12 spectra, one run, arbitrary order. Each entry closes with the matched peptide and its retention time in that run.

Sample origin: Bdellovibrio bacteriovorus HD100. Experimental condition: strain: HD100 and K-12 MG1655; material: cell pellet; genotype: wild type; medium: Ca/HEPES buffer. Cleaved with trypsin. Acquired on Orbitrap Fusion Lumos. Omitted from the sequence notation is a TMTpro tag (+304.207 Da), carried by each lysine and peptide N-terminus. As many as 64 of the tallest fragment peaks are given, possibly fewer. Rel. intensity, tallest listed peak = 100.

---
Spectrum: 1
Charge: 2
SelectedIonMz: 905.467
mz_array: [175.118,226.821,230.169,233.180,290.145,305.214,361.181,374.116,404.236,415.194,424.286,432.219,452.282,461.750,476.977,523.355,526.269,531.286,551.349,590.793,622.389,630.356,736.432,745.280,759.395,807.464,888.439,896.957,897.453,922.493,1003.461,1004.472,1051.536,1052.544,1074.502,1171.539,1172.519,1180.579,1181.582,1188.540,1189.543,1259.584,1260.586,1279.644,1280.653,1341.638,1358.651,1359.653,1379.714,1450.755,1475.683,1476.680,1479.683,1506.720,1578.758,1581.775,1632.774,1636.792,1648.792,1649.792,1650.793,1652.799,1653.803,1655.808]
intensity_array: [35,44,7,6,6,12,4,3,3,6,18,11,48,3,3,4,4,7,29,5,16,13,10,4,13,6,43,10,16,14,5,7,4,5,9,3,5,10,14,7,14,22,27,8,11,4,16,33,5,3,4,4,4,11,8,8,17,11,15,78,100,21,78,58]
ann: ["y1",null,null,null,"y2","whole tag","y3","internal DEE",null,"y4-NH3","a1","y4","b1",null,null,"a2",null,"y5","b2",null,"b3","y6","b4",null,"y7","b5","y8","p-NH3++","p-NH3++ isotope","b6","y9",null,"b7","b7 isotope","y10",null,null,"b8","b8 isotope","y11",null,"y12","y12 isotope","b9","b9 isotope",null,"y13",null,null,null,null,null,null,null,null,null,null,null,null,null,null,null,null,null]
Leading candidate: FVANADEEVVAADR, firm
Retention time: 61.8 min

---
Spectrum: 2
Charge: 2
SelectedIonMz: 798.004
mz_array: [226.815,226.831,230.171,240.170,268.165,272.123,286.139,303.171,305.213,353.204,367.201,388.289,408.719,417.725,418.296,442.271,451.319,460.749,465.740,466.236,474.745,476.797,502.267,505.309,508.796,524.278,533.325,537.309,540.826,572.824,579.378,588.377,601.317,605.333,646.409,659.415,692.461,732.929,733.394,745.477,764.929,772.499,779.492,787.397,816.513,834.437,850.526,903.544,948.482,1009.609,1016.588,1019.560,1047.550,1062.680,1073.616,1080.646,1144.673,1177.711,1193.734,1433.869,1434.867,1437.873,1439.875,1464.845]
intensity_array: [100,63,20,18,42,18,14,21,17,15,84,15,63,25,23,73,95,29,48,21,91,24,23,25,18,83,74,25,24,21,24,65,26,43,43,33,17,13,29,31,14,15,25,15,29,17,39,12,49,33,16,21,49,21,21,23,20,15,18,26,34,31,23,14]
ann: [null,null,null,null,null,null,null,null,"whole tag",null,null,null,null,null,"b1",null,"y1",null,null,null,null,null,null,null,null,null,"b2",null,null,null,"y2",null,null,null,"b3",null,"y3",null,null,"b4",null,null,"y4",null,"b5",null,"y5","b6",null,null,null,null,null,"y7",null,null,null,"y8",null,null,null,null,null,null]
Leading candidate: LDLVASLQK, firm
Probable co-eluting peptide: HYQTNVPGIYAIGDVIAGPM[Oxidation]LAHK (4+, m/z 798.19): y2 (588.377), b2 (605.333), y3 (659.415), b3 (733.394), y4 (772.499), b4 (834.437), b5 (948.482), y6 (1016.588), b6 (1047.550)
Retention time: 81.9 min

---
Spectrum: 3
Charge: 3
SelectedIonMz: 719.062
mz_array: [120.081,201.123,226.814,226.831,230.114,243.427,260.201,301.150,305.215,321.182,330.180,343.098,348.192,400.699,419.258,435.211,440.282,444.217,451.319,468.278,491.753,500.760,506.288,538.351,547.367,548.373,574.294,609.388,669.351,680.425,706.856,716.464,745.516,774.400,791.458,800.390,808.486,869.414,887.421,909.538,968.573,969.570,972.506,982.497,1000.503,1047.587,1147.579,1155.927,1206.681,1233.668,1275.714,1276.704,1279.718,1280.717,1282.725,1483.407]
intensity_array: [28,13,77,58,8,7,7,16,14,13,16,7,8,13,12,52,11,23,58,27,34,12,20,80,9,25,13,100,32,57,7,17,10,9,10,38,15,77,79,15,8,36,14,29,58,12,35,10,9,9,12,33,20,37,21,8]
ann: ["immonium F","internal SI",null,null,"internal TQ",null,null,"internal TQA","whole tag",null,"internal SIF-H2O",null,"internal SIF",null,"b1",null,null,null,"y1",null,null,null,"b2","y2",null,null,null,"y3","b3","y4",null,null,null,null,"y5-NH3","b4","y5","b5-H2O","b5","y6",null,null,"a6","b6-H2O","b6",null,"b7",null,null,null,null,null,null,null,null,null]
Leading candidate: NSYMSIFVTQAASK, firm
Retention time: 82.4 min

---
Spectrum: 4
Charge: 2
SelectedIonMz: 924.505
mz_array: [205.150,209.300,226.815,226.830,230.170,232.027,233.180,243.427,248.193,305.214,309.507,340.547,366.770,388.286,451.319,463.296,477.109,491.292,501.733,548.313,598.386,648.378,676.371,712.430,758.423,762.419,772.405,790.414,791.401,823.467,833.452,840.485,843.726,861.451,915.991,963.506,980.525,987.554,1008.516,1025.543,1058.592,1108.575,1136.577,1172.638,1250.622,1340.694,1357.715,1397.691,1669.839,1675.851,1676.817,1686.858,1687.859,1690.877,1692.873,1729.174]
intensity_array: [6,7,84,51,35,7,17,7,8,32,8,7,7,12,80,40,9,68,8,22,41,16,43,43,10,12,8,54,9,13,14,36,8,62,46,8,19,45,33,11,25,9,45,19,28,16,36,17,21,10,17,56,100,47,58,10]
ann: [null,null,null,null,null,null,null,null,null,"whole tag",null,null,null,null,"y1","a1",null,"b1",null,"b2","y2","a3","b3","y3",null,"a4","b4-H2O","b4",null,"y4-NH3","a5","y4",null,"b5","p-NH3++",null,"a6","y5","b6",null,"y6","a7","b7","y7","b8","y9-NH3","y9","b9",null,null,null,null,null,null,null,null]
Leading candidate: WGQNAFQNFK, firm
Retention time: 75.4 min

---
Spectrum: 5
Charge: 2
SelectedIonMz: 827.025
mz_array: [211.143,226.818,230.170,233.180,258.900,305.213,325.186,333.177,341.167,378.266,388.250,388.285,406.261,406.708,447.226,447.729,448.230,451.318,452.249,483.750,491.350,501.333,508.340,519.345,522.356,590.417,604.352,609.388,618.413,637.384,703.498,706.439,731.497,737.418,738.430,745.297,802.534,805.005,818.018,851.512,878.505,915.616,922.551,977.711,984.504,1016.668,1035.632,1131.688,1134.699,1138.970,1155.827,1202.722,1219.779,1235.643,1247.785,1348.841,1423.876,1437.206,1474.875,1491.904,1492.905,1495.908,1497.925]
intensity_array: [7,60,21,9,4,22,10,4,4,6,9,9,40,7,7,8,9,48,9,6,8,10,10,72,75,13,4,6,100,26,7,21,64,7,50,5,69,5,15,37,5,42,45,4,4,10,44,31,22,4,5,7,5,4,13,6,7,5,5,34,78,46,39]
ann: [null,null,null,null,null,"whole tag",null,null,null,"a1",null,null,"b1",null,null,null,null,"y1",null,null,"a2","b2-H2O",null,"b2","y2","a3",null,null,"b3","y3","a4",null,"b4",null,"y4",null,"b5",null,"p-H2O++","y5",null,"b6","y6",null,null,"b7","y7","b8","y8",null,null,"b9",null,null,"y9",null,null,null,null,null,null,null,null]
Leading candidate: TLVLALTDAK, firm
Retention time: 83.8 min

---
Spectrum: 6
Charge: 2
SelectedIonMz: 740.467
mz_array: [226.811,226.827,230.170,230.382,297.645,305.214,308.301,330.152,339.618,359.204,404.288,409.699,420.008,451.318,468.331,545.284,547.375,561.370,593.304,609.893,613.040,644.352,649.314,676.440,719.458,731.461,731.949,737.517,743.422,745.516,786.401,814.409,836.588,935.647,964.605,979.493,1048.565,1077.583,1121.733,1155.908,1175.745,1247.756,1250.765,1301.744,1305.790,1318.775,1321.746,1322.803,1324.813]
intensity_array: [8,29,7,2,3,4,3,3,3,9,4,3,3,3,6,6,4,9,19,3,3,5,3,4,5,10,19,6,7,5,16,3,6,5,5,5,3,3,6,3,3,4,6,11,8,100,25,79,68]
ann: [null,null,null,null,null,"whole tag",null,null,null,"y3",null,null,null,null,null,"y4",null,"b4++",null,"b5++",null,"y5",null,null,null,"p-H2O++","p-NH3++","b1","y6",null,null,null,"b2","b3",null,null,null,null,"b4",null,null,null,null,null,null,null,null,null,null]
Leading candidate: KVVWPSR, firm
Retention time: 54.8 min

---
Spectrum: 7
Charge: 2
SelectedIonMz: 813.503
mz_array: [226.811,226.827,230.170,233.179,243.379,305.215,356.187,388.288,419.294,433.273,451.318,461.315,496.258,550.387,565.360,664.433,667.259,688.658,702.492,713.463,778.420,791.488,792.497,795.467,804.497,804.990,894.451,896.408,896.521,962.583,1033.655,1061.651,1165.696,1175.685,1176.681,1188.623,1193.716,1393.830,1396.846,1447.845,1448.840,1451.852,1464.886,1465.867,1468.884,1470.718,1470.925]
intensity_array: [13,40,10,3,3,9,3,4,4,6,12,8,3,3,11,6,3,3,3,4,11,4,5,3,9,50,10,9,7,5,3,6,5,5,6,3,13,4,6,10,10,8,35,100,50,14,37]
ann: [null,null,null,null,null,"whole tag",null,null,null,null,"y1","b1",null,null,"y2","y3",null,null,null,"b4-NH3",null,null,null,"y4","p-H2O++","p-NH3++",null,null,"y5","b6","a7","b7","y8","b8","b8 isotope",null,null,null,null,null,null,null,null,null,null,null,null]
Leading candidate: RGLVTMVNK, firm
Retention time: 56.4 min

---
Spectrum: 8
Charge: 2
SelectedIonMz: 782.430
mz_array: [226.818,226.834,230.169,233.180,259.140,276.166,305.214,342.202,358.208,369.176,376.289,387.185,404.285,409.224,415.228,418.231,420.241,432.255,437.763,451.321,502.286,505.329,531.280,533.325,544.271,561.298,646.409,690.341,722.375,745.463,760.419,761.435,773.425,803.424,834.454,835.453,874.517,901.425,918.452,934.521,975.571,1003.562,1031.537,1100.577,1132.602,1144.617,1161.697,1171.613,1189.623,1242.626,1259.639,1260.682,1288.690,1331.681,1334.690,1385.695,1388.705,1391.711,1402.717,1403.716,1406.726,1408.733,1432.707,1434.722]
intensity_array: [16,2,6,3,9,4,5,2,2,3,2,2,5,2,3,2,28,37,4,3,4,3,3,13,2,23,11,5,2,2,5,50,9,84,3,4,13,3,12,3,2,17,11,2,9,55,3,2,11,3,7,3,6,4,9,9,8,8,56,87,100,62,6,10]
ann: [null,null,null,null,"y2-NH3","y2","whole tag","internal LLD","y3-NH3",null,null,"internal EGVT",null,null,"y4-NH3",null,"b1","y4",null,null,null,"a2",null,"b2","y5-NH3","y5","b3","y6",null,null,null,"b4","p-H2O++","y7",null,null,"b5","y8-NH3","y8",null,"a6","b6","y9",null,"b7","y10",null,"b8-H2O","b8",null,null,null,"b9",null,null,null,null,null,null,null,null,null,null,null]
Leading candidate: DLLDLEEGVTR, firm
Retention time: 76.5 min

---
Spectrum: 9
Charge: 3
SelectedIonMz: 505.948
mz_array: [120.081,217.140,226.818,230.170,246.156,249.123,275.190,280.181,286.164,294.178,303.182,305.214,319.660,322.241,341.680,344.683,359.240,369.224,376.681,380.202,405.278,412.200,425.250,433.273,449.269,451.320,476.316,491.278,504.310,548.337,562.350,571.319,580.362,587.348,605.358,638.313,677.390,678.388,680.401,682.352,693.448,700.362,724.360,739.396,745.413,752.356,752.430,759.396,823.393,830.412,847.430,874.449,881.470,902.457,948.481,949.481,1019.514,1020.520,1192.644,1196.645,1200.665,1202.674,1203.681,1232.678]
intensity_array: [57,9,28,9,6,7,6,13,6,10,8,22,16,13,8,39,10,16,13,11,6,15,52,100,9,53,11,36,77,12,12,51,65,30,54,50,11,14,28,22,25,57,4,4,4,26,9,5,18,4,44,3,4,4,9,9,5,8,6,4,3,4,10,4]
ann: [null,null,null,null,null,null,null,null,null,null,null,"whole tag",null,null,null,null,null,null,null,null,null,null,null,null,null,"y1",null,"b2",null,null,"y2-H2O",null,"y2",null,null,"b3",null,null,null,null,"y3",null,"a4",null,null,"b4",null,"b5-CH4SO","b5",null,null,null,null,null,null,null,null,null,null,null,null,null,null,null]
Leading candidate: EGM[Oxidation]NAIEK, firm
Retention time: 42.8 min

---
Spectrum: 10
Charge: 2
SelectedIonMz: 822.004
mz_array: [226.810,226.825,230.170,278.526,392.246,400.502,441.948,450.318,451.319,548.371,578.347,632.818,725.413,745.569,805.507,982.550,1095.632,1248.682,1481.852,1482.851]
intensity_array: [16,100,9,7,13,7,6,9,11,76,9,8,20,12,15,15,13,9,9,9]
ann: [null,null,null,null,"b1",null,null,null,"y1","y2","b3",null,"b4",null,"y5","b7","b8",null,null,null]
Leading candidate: SVSFISGLPK, firm
Retention time: 78.0 min

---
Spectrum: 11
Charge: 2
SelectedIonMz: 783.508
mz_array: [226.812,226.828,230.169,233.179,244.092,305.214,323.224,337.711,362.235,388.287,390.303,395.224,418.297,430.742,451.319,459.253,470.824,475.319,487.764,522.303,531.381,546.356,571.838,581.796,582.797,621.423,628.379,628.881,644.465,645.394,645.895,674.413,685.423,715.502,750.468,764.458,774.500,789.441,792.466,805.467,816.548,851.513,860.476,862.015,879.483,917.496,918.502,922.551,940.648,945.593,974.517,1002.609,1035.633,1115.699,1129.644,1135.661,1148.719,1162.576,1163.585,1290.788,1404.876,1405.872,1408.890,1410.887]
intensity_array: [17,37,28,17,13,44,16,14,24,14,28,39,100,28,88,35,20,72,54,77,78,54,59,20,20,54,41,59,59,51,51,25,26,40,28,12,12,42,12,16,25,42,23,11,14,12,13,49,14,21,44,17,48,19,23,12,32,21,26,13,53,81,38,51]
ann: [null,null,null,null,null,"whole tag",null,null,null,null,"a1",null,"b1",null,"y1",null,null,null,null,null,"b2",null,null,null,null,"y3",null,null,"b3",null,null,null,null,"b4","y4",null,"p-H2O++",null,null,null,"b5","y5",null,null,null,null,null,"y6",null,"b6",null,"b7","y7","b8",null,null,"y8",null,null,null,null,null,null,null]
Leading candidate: LILATEGLK, firm
Probable co-eluting peptide: GIAQDAGGMGLMIAFTPHDGKK (4+, m/z 782.69): b2 (475.319), b3 (546.356), b4 (674.413), b5 (789.441), b6 (860.476), b7 (917.496), y3 (940.648), b8 (974.517), b10 (1162.576)
Retention time: 81.9 min

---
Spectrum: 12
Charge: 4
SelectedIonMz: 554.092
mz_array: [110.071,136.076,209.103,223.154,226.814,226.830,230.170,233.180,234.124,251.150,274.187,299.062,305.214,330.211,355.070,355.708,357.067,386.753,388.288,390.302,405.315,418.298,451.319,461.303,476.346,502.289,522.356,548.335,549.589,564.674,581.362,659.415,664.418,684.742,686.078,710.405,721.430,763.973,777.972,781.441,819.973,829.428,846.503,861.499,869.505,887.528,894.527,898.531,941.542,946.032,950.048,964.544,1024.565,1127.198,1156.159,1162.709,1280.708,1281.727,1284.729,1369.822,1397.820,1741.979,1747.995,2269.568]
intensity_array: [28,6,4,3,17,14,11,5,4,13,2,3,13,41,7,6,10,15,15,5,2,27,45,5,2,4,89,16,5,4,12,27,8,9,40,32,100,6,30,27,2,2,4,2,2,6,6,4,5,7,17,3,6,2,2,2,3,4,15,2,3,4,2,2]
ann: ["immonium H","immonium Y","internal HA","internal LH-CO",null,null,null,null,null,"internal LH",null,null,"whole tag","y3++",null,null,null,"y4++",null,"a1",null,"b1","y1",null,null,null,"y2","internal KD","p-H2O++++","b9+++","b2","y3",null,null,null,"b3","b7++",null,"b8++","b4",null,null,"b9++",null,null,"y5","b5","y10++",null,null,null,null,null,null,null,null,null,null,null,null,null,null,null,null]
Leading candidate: IYEAIKDLHAK, firm
Retention time: 73.5 min